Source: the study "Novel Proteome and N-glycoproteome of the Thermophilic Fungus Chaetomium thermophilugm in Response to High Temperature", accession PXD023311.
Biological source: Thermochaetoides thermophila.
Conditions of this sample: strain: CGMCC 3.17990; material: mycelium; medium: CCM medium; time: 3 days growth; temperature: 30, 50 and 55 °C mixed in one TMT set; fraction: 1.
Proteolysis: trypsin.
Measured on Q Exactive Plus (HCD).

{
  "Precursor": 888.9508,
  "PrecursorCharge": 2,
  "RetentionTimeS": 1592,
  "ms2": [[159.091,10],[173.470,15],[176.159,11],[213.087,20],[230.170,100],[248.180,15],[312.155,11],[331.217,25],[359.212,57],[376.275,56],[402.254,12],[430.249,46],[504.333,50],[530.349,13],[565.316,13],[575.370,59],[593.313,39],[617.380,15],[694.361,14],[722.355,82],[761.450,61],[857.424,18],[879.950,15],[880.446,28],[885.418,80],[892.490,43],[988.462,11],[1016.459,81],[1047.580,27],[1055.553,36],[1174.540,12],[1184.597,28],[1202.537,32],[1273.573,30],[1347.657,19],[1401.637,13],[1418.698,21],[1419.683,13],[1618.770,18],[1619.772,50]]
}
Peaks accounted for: 376.275 y1 +K(+229.16); 504.333 y2 +Q; 575.370 y3 +A; 761.450 y4 +W; 892.490 y5 +M; 1055.553 y6 +Y; 1184.597 y7 +E; 1347.657 y8 +Y; 1418.698 y9 +A; 359.212 b1 +(+229.16)-E; 430.249 b2 +A; 593.313 b3 +Y; 722.355 b4 +E; 885.418 b5 +Y; 1016.459 b6 +M; 1202.537 b7 +W; 1273.573 b8 +A; 1401.637 b9 +Q; 331.217 a1; 402.254 a2; 565.316 a3; 694.361 a4; 857.424 a5; 988.462 a6; 1174.540 a7; 879.950 p-H2O++; 880.446 p-NH3++; 159.091 immonium W; 230.170 intact tag
Peptide call: (+229.16)-EAYEYMWAQK(+229.16)
How sure: very strong, 99%
Modifications: a TMT 6/10/11-plex tag on the N-terminus and a TMT 6/10/11-plex tag on K10; Elemental formula: C77[13C]8H123N15[15N]2O22S; Precursor error: -4.9 ppm; Intensity explained: 84%; Protein match: Alcohol dehydrogenase-like protein (CTHT_0049370, G0SB93); Location: 327-336; Species: Chaetomium thermophilum; Order taken from the database: none